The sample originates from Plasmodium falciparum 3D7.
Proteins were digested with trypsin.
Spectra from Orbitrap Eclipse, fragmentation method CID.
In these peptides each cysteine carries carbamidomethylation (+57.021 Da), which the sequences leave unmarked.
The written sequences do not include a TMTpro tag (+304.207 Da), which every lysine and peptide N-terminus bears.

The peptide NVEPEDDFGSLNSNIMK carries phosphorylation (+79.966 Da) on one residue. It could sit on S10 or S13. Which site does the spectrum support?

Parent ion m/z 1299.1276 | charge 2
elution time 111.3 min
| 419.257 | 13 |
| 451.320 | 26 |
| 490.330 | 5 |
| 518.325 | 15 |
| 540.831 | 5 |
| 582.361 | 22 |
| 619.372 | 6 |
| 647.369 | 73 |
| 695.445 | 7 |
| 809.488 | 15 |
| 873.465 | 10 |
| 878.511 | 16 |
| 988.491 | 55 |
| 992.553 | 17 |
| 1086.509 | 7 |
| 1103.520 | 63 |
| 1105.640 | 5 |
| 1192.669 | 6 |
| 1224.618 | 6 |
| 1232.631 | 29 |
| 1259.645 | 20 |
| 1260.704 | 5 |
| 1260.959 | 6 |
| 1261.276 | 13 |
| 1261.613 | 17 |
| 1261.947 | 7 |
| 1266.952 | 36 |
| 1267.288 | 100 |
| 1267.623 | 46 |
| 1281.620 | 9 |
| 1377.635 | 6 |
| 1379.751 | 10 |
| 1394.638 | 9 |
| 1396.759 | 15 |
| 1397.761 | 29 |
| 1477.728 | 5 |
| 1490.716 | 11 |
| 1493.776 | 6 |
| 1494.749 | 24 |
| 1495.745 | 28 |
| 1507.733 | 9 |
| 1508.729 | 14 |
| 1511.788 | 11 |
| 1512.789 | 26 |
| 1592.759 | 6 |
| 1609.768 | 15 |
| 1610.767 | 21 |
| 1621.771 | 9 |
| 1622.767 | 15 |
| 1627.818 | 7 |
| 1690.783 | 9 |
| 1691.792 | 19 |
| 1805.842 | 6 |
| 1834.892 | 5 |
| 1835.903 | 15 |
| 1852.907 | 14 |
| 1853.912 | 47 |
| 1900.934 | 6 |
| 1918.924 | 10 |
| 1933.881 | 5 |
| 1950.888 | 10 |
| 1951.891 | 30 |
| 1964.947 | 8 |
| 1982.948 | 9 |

Supporting ion data: b10 at 1394.638, b11 at 1507.733 and b12 at 1621.771. Fit: S13, not S10. The peptide is NVEPEDDFGSLNS[+79.9663]NIMK, with the modification on S13.

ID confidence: very strong, 99%
Marked peaks: 419.257 is b1, 451.320 is y1, 490.330 is a2, 518.325 is b2, 582.361 is y2, 619.372 is a3, 647.369 is b3, 695.445 is y3, 809.488 is y4, 873.465 is b5, 878.511 is y5-H3PO4, 988.491 is b6, 992.553 is y6-H3PO4, 1103.520 is b7, 1105.640 is y7-H3PO4, 1192.669 is y8-H3PO4, 1394.638 is b10, 1396.759 is y10-H3PO4, 1494.749 is y10, 1495.745 is y10 isotope, 1507.733 is b11, 1508.729 is b11 isotope, 1511.788 is y11-H3PO4, 1609.768 is y11, 1610.767 is y11 isotope, 1621.771 is b12, 1622.767 is b12 isotope, 1690.783 is b13-H3PO4, 1852.907 is y14-H3PO4, 1950.888 is y14